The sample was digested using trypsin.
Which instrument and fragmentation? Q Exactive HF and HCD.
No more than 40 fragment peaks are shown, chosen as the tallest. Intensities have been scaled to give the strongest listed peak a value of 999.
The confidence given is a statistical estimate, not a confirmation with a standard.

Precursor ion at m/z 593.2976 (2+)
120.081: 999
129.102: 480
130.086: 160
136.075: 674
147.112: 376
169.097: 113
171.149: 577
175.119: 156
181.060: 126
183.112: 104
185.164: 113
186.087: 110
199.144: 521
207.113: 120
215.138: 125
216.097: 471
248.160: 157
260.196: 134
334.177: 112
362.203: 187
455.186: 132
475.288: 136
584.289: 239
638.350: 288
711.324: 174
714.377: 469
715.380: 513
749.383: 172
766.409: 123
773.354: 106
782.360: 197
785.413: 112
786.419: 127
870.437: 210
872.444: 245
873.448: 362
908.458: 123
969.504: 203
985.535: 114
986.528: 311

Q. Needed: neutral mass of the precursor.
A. The m/z less the proton mass (1.00728), all multiplied by 2, is 1184.581 Da.

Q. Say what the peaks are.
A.
120.081,imm. F
129.102,y1-H2O
130.086,y1-NH3
136.075,imm. Y
147.112,y1
186.087,b2
248.160,y2
362.203,y3
475.288,y4
584.289,prec-H2O++
638.350,y5
749.383,y6-NH3
766.409,y6

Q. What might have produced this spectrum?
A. {"QGSFQYLNTK": "confident"}

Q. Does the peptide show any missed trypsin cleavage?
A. No, none.